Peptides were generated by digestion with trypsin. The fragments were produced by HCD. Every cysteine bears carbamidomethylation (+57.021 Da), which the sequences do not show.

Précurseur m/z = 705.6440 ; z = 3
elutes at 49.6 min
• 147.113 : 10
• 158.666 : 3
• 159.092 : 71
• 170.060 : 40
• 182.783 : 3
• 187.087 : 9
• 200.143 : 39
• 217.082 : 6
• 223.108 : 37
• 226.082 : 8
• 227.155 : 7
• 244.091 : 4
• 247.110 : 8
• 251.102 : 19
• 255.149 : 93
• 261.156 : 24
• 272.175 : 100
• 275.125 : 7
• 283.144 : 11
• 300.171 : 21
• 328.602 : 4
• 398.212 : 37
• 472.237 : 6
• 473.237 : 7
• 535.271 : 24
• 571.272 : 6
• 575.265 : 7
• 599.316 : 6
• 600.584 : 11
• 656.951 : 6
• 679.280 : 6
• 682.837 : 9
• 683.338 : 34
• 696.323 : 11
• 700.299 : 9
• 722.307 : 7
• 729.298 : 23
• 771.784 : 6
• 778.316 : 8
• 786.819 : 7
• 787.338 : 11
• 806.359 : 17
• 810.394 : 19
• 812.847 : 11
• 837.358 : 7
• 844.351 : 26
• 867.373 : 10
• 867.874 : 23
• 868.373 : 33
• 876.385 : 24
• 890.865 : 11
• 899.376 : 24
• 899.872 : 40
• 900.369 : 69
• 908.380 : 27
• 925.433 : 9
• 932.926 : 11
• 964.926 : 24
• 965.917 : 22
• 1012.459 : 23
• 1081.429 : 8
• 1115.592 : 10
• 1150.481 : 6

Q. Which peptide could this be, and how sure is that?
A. WLQDEM[Oxidation]FHSDFQHHNK
Conf.: high

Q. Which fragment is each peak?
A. 147.113 (y1+), 159.092 (imm W), 244.091 (internal QD), 261.156 (y2+), 272.175 (a2+), 275.125 (internal HH), 300.171 (b2+), 398.212 (y3+), 535.271 (y4+), 575.265 (y9++), 722.307 (y11++), 778.316 (y12-NH3++), 810.394 (y6+), 844.351 (y13++), 876.385 (y14-CH4SO++), 899.376 (y14-H2O++), 899.872 (y14-NH3++), 900.369 (y14-NH3++ M+1), 908.380 (y14++), 925.433 (y7+), 932.926 (y15-CH4SO++), 964.926 (y15++), 1012.459 (y8+)